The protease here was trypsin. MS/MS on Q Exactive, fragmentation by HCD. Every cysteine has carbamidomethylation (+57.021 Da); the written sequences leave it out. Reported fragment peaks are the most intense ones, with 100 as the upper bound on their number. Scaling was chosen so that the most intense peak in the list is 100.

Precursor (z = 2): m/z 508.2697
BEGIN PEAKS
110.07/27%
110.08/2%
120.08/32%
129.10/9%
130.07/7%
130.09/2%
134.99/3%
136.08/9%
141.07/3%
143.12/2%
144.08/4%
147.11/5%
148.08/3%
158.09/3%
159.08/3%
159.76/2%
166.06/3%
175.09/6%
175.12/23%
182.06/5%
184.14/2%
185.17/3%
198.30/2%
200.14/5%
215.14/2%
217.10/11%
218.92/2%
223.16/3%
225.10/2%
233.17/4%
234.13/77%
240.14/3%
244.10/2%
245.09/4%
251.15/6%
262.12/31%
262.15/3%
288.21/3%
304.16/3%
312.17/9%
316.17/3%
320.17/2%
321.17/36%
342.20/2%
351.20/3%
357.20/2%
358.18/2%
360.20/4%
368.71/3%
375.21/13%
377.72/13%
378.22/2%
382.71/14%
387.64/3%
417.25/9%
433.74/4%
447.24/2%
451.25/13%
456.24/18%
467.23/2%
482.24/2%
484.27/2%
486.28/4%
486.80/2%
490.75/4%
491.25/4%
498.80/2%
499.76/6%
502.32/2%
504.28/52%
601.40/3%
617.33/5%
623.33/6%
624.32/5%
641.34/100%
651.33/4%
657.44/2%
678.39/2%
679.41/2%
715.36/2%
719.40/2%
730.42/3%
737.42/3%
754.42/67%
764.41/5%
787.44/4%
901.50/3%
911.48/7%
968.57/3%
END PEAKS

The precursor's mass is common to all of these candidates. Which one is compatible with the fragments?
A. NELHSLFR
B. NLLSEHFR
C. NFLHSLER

Candidate C.

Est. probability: 99%
Interpreted peaks:
mz,ion
110.07,immonium H
120.08,immonium F
158.09,y1-17
175.12,y1
223.16,int. LH-28
225.10,int. HS
234.13,a2
245.09,b2-17
251.15,int. LH
262.12,b2
304.16,y2
312.17,y5-18^2
321.17,y5^2
357.20,b3-18
358.18,b3-17
368.71,y6-18^2
375.21,b3
377.72,y6^2
417.25,y3
451.25,y7^2
499.76,p-17^2
504.28,y4
623.33,y5-18
641.34,y5
754.42,y6
901.50,y7